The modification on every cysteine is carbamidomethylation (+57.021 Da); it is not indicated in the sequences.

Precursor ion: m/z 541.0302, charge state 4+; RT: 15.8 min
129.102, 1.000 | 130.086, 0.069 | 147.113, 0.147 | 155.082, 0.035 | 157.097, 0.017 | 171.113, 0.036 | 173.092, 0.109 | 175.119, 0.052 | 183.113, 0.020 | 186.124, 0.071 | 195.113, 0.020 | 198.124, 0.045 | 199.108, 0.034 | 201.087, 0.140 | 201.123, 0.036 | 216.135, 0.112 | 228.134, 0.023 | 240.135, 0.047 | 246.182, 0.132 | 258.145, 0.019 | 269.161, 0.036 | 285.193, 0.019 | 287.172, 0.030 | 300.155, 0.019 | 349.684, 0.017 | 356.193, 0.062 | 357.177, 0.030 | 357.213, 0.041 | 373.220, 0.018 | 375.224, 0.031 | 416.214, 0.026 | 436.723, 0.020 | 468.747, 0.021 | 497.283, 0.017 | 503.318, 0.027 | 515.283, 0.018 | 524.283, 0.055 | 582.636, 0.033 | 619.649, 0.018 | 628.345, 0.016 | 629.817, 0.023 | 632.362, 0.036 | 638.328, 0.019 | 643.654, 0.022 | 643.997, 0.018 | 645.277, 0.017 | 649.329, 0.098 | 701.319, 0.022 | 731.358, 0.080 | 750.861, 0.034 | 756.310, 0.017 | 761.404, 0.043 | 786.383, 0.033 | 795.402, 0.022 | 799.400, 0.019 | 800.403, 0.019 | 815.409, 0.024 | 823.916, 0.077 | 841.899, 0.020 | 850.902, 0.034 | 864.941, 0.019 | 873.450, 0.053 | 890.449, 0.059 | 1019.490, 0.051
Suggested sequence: SKAEVGKGEQKEEEEKEVK (confident, 99%)
Molecular formula: C90H153N25O36 | Error: +0.3 ppm | Bond coverage: 15 of 18 | Protein: Neurofilament medium polypeptide (NEFM, P07197) | Position in protein: 692-710 | Observed mass: 2160.092 Da
Explained peaks:
129.102 y1-18
130.086 y1-17
147.113 y1
198.124 b2-18
199.108 b2-17
216.135 b2
246.182 y2
258.145 b5(2+)
269.161 b3-18
285.193 internal-VGK
287.172 b3
300.155 internal-AEV
357.177 internal-AEVG
357.213 y3-18
375.224 y3
416.214 b4
436.723 y7-18(2+)
503.318 y4
515.283 b5
582.636 y15(3+)
629.817 y10-17(2+)
632.362 y5
638.328 y10(2+)
649.329 y17(3+)
731.358 y12(2+)
761.404 y6
795.402 y13(2+)
815.409 y14-17(2+)
823.916 y14(2+)
864.941 y15-17(2+)
873.450 y15(2+)
890.449 y7
1019.490 y8

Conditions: Material from Homo sapiens was analysed. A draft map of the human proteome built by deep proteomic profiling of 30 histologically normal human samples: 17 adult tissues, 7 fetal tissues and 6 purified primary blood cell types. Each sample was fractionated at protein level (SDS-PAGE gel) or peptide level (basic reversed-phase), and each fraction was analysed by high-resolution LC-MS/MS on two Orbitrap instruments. Sample conditions: clinical group: histologically normal; time: adult; material: frontal cortex; extract: basic reversed-phase peptide fractionation; method: basic reversed-phase fractionation, LTQ Orbitrap Elite; fraction: 10. Proteins were subjected to digestion with trypsin. The technique used to fragment the peptides was HCD.